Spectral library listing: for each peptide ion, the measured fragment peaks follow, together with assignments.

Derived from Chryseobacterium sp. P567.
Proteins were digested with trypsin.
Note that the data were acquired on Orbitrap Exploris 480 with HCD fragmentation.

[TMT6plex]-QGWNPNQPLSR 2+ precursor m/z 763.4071
112.0867 | 5 (imm(R-NH3))
152.4118 | 4
158.0921 | 6 (y1-NH3)
173.1493 | 11
175.1187 | 36 (y1)
175.1559 | 6
183.1490 | 10 (internal PL-CO)
186.1526 | 6
202.0775 | 17
202.1183 | 4
211.1440 | 7 (internal PL)
212.1027 | 9 (internal NP)
229.1292 | 6
230.1699 | 61 (tag ion)
245.1241 | 11 (y2-NH3)
247.1960 | 5
262.1507 | 7 (y2)
298.1755 | 6 (internal PLS)
323.1342 | 5
330.2335 | 31 (a1)
340.1613 | 12 (internal PNQ)
358.2289 | 52 (b1)
412.2540 | 4
415.2501 | 28 (b2)
455.2243 | 4
455.2605 | 26 (y4-NH3)
463.7370 | 8
472.2872 | 33 (y4)
519.2537 | 4
527.7663 | 11
573.3338 | 25 (a3)
583.3185 | 5 (b3-H2O)
600.3461 | 10 (y5)
601.3288 | 32 (b3)
670.3505 | 4
687.3762 | 13 (a4)
697.3643 | 7 (b4-H2O)
698.3507 | 5 (b4-NH3)
714.3857 | 6 (y6)
715.3714 | 100 (b4)
754.4008 | 21 (parent-H2O++)
754.8936 | 51 (parent-NH3++)
794.4125 | 10 (b5-H2O)
811.4399 | 64 (y7)
908.4565 | 10 (b6-H2O)
909.4490 | 5 (b6-NH3)
925.4822 | 31 (y8)
926.4700 | 29 (b6)
943.4929 | 11
1026.5304 | 12 (a7)
1037.4991 | 8 (b7-NH3)
1054.5249 | 38 (b7)
1111.5616 | 16 (y9)
1168.5836 | 65 (y10)
1279.6154 | 8
1296.6426 | 19
1351.6749 | 9
1352.6644 | 9
1353.6646 | 11
1367.6740 | 7
1368.6792 | 18
1369.6813 | 72
1370.6874 | 78
1371.6876 | 92
Posterior probability: 0.99

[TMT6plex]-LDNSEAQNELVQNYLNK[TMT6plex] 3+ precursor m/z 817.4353
136.0756 | 17 (imm(Y))
200.1029 | 14 (internal AQ)
202.0777 | 33
225.0981 | 7
226.0822 | 29 (internal NE-H2O)
228.1343 | 10 (internal VQ)
230.1701 | 85 (tag ion)
243.1087 | 24 (internal QN)
244.0927 | 34 (internal NE)
248.1806 | 17
297.1196 | 7
315.2590 | 14 (a1)
343.2544 | 26 (b1)
355.1245 | 8
357.1770 | 7 (internal NEL)
372.1519 | 9 (internal QNE)
376.2758 | 56 (y1)
385.6979 | 12
394.7036 | 9
400.2761 | 16
406.1725 | 11 (internal QNY)
430.2220 | 21
458.2812 | 17 (b2)
473.2930 | 9 (y2-NH3)
485.3645 | 14
490.3188 | 92 (y2)
495.7817 | 7
513.3602 | 30
537.7864 | 11
542.7604 | 10
551.2719 | 24
572.3224 | 16 (b3)
603.4026 | 91 (y3)
607.2813 | 13
615.7935 | 91
641.3482 | 7 (b4-H2O)
659.3551 | 22 (b4)
660.4293 | 17
700.3816 | 9
717.4499 | 34
746.4754 | 22
760.4020 | 10 (a5)
766.4662 | 43 (y4)
770.3864 | 7 (b5-H2O)
774.4706 | 100
788.3978 | 99 (b5)
808.9840 | 11
859.4347 | 70 (b6)
863.4832 | 8 (y5-NH3)
880.5081 | 45 (y5)
959.5010 | 7 (a7)
987.4932 | 68 (b7)
991.5406 | 27 (y6-NH3)
1008.5670 | 43 (y6)
1019.5285 | 7
1090.6080 | 8 (y7-NH3)
1101.5356 | 17 (b8)
1107.6365 | 21 (y7)
1213.5516 | 7 (b9-NH3)
1230.5800 | 47 (b9)
1326.6343 | 7 (b10-NH3)
1343.6616 | 23 (b10)
1442.7312 | 14 (b11)
1476.8610 | 11
Posterior probability: 0.99

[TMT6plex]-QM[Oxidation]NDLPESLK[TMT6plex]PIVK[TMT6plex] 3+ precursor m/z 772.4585
120.0806 | 6
146.0962 | 5
175.1562 | 3
191.1176 | 15
202.0774 | 9
230.1699 | 48 (tag ion)
259.1074 | 3
274.1546 | 12
302.1496 | 26
330.2336 | 8 (a1)
358.2284 | 11 (b1)
376.2754 | 21 (y1)
449.2177 | 5
475.3433 | 10 (y2)
490.3182 | 9
501.2973 | 4
521.8722 | 8 (y5++)
578.4133 | 3 (y6++)
589.3842 | 3
621.9303 | 12 (y7++)
646.4077 | 13
670.3352 | 22 (b4-CH4SO)
685.4800 | 53 (y4)
722.7736 | 6
727.4460 | 10
734.3339 | 10 (b4)
734.9780 | 13 (y9++)
745.1214 | 3
745.4537 | 6
751.1248 | 100 (parent-CH4SO+++)
761.9849 | 6
766.7849 | 3 (parent-NH3+++)
769.9490 | 6
783.4167 | 11 (b5-CH4SO)
783.9460 | 21
791.5201 | 15 (y10++)
801.9474 | 3
809.4702 | 7
815.9440 | 9 (b10++)
816.4465 | 11 (b10++ M+1)
847.4159 | 6 (b5)
889.5220 | 3
897.5593 | 3
906.0540 | 3 (y12++)
923.5137 | 4
938.5485 | 3
947.5711 | 6
1009.5178 | 4 (b7-CH4SO)
1010.5421 | 6
1011.6072 | 4
1039.1125 | 3
1042.7369 | 5 (y5)
1047.1216 | 6
1047.6215 | 21
1079.6278 | 8
1096.5615 | 3
1097.5756 | 8
1209.6377 | 3
1226.6479 | 3
1244.6470 | 9
1311.8204 | 3
1386.8152 | 3
1468.9432 | 4 (y9)
1469.9510 | 4 (y9 M+1)
Posterior probability: 0.99

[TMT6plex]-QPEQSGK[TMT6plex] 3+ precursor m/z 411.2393
110.0711 | 13
145.0609 | 2 (internal SG)
165.6207 | 4
171.0765 | 2
173.1495 | 3
175.1189 | 7
175.1564 | 2
176.1597 | 3
181.0607 | 2
197.1285 | 3
199.0712 | 2
199.1078 | 6 (internal PE-CO)
202.0777 | 23
205.6337 | 23
213.1342 | 4
217.1524 | 2 (y2++)
227.1029 | 5 (internal PE)
230.1703 | 32 (tag ion)
247.1961 | 3
248.1809 | 2
278.6688 | 2
288.2026 | 2
292.6657 | 2
315.6926 | 5 (y4-H2O++)
317.2017 | 2
330.2341 | 13 (a1)
341.2021 | 6
343.2549 | 2
357.2256 | 2
358.2290 | 100 (b1)
359.2051 | 4
364.7113 | 2
376.2761 | 22 (y1)
386.2599 | 2
399.9010 | 4
405.9050 | 4
425.2621 | 2
430.2852 | 3
432.2294 | 3
433.2974 | 37 (y2)
447.3122 | 3
455.2835 | 3 (b2)
487.3075 | 8
489.2515 | 2
489.3072 | 2
502.3192 | 3 (y3-H2O)
505.3194 | 3
515.3024 | 3
520.3295 | 40 (y3)
531.3340 | 3
537.8186 | 2
544.3299 | 2
556.3284 | 9 (a3)
584.3240 | 28 (b3)
601.3513 | 2
613.3510 | 8
630.3773 | 4 (y4-H2O)
631.3614 | 8 (y4-NH3)
645.3786 | 2
648.3870 | 7 (y4)
684.3851 | 2 (a4)
712.3832 | 3 (b4)
724.3839 | 2
742.3922 | 6
Posterior probability: 0.99

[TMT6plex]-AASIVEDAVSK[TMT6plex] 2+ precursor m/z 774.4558
173.1493 | 6
175.1187 | 19
176.1593 | 5
186.1526 | 5
188.1594 | 7
202.0775 | 17
229.1296 | 5
230.1699 | 100 (tag ion)
273.2122 | 13 (a1)
301.2070 | 31 (b1)
344.2495 | 7 (a2)
349.2433 | 10
372.2443 | 22 (b2)
376.2758 | 24 (y1)
377.2387 | 24
431.2800 | 6 (a3)
441.2660 | 5 (b3-H2O)
459.2759 | 37 (b3)
462.3290 | 5
463.3072 | 37 (y2)
490.3218 | 10
544.3649 | 12 (y3-H2O)
554.3491 | 7 (b4-H2O)
561.3587 | 6
562.3755 | 11 (y3)
572.3599 | 32 (b4)
633.4125 | 36 (y4)
671.4279 | 20 (b5)
676.3860 | 20
744.4339 | 10
748.4393 | 11 (y5)
754.0917 | 4
765.9485 | 21 (parent-NH3++)
800.4692 | 11 (b6)
805.4281 | 18
873.4763 | 22
877.4802 | 17 (y6)
904.4960 | 14
915.4957 | 33 (b7)
961.4716 | 5
976.5496 | 17 (y7)
977.5521 | 21
986.5339 | 16 (b8)
987.5362 | 17 (b8 M+1)
988.5055 | 8
1032.5529 | 7
1059.5399 | 17
1085.6006 | 8 (b9)
1086.6058 | 16
1089.6344 | 4 (y8)
1090.6367 | 8
1172.6251 | 24 (b10)
1176.6663 | 7 (y9)
1177.6700 | 13
1190.6272 | 9
1247.7036 | 6 (y10)
1248.7053 | 15
1319.7168 | 18
1373.7537 | 5
1374.7401 | 7
1376.7366 | 5
1390.7666 | 28
1391.7650 | 54
1394.7610 | 35
Posterior probability: 0.99